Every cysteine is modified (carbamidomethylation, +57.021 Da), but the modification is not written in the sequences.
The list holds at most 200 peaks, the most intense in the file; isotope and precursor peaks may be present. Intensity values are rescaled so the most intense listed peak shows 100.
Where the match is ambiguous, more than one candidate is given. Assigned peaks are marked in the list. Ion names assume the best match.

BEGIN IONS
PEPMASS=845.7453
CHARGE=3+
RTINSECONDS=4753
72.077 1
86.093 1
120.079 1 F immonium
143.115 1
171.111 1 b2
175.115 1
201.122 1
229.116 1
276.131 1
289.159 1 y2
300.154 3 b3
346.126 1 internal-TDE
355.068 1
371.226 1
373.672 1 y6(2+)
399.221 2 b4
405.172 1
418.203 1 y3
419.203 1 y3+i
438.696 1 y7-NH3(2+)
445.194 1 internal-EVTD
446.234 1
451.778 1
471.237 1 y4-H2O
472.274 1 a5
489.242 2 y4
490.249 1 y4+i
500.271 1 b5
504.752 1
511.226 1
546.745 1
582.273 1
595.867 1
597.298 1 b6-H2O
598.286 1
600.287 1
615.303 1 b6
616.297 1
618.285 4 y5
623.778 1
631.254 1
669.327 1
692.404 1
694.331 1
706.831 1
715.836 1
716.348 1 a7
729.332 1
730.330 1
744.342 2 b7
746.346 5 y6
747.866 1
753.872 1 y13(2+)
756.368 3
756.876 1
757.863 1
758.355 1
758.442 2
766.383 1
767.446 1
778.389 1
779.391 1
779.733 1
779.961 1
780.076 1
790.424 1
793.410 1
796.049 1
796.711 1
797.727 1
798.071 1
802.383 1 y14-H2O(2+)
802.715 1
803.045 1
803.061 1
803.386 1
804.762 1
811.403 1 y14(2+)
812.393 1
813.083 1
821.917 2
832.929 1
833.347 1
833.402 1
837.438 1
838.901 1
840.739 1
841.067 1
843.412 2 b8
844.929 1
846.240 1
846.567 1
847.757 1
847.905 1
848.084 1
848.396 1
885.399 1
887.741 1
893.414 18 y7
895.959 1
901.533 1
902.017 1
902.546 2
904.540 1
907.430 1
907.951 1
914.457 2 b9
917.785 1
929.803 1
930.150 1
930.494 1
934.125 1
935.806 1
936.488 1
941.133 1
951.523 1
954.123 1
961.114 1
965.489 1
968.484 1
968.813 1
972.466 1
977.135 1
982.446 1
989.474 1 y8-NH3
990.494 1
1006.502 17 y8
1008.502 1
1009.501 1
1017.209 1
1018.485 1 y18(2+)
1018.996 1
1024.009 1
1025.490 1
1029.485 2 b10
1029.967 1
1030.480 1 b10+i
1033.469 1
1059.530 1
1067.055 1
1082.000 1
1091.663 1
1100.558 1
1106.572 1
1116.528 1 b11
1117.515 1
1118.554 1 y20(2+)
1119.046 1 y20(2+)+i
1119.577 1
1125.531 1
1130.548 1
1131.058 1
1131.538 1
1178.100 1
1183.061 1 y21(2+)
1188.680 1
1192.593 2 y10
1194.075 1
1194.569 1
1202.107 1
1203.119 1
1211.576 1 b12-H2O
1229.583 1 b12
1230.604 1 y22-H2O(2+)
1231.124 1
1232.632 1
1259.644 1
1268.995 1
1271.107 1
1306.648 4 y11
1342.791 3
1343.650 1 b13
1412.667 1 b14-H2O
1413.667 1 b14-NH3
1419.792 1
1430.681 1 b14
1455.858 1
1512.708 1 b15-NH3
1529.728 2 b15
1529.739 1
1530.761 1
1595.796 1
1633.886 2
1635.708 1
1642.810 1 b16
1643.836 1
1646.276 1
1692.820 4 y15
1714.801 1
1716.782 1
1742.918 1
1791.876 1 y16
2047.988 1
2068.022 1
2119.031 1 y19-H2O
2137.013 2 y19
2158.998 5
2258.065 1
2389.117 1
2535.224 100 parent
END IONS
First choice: GLEVTDEVADSINSVIFQEAENR - 99%
Chemical formula: C107H171N29O42
Theoretical neutral mass: 2534.2136 Da
Share of listed intensity explained: 68%
Organism: Cuniculiplasma divulgatum
Residues the ladder does not order: G1-L2, N22-R23

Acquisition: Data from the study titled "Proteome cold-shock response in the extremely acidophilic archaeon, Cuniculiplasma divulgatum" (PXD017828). The sample analysed here came from Cuniculiplasma divulgatum. The study asks how the acidophilic archaeon Cuniculiplasma divulgatum responds to a short cold shock. Triplicate exponential cultures grown at 37 °C were split; one half was placed at 0 °C for 3 h while the other half stayed at 37 °C, and intracellular proteomes were compared by label-free quantification. Digestion protease: trypsin.